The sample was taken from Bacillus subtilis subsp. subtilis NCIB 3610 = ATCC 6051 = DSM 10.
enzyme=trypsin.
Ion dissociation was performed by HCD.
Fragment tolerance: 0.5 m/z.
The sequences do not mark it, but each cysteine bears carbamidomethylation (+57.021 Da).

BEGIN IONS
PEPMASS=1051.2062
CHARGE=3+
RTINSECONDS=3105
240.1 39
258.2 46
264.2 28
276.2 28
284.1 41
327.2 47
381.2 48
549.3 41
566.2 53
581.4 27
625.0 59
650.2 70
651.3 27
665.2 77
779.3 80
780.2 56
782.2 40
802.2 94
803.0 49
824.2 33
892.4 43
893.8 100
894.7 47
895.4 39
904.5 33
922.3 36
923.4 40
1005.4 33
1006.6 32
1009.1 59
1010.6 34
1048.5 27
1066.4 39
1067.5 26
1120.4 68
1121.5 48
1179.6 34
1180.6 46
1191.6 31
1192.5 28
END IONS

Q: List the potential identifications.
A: GSAVNHVGTVSGISVPSPVSQADLIETCLEK
Assignment confidence: very high
Close rivals: none

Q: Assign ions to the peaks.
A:
y16++ 893.8
y6+ 779.3
b7+ 665.2
y5+ 650.2
y9+ 1120.4
b6+ 566.2
y9+ iso1 1121.5
y7+ 892.4
y4+ 549.3
b12+ 1066.4
b10+ 922.3
b13+ 1179.6
b18++ 824.2
y8+ 1005.4
y10+ 1191.6
y10+ iso1 1192.5
y2+ 276.2
b12-H2O+ 1048.5
b13-H2O++ 581.4
y5+ iso1 651.3
b12+ iso1 1067.5

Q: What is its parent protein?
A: Polyketide synthase PksL (pksL, Q05470), residues 700 to 730.

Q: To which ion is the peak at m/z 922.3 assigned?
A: m/z 922.3 corresponds to b10+, i.e. the first 10 residues (GSAVNHVGTV), charge 1+.

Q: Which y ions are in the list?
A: y2, y4, y5, y6, y7, y8, y9, y10 and y16.